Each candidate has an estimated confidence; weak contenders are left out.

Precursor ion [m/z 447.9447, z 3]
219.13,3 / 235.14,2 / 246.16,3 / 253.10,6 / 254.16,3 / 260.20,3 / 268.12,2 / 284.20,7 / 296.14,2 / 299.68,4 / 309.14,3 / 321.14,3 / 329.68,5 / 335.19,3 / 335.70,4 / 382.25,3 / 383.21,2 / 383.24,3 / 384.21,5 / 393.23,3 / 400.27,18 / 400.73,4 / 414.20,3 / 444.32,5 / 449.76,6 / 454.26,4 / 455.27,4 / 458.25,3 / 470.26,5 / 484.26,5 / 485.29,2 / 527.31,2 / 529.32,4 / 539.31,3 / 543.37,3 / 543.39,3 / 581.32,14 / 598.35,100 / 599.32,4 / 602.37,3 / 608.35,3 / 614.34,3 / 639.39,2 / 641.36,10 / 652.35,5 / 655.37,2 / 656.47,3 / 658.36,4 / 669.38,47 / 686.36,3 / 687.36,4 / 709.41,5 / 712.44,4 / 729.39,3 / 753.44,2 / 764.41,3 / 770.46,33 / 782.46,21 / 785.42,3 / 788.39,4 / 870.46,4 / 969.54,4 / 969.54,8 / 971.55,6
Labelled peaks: 260.20 is y(2) +LK, 444.32 is y(4) +AL, 543.39 is y(5) +V, 656.47 is y(6) +I, 686.36 is b(7), 449.76 is b(9)++ +IV, 969.54 is b(10) +A, 539.31 is b(6)-H2O, 658.36 is a(7)
Candidate peptides:
1. TRKGGGEIVALLK (90%)
Elemental formula: C59H108N18O17; Monoisotopic mass: 1340.8140 Da; Error: -1.3 ppm; Intensity explained: 9%; Bonds covered: 5 of 12; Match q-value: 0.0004; Protein match: Malate dehydrogenase (mdh, B8GVT2); Residues: 215-227; Organism: Caulobacter vibrioides; Observed mass: 1340.812 Da

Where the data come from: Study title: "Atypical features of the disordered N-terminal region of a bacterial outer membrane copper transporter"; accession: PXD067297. Derived from Caulobacter vibrioides NA1000. Sample details: strain: NA1000; medium: PYE. Digestion protease: trypsin. What were the spectra measured on? timsTOF Pro.